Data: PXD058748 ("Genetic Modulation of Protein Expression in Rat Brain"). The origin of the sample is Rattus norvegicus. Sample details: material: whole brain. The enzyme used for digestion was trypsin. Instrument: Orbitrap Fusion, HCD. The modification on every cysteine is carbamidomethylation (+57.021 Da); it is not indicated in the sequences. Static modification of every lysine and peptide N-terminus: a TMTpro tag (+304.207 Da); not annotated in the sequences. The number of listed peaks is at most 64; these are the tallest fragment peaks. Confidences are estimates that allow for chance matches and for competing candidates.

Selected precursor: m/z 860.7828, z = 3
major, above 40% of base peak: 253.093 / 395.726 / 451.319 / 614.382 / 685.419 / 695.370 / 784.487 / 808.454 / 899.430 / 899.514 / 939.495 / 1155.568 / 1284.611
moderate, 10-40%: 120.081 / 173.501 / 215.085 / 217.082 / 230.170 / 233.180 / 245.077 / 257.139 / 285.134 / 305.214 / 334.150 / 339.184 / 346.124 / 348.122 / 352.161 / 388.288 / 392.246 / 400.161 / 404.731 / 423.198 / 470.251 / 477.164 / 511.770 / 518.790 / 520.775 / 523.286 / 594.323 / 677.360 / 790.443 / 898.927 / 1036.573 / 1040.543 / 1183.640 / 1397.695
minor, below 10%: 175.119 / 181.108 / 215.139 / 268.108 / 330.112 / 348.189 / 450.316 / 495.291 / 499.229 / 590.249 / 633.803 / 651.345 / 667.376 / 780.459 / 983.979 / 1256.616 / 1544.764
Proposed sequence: SMATIMTDEIFHDVAYK
Certainty: 0.99
Also possible: nothing close
Mods: only the fixed ones
Formula: C103[13C]14H184N22[15N]4O34S2
Monoisotopic mass: 2579.3261 Da
Mass error: +0.2 ppm
Share of listed intensity explained: 83%
Cleavages seen: 16 of 16
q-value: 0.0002
Observed mass: 2579.327 Da
Peak labels:
  120.081 imm(F)
  215.139 TI internal
  217.082 TD internal
  245.077 DE internal
  253.093 HD internal
  257.139 FH-CO internal
  285.134 FH internal
  305.214 tag ion
  330.112 MTD-H2O internal
  346.124 TDE internal
  348.122 MTD internal
  352.161 HDV internal
  392.246 b1
  400.161 FHD internal
  423.198 HDVA internal
  451.319 y1
  477.164 MTDE internal
  495.291 a2
  499.229 FHDV internal
  518.790 y6^2+
  523.286 b2
  594.323 b3
  614.382 y2
  667.376 a4
  677.360 b4-H2O
  685.419 y3
  695.370 b4
  780.459 a5
  784.487 y4
  790.443 b5-H2O
  808.454 b5
  898.927 b13^2+
  899.430 b13^2+ isotope
  899.514 y5
  939.495 b6
  983.979 b15^2+
  1036.573 y6
  1040.543 b7
  1155.568 b8
  1183.640 y7
  1256.616 a9
  1284.611 b9
  1397.695 b10
  1544.764 b11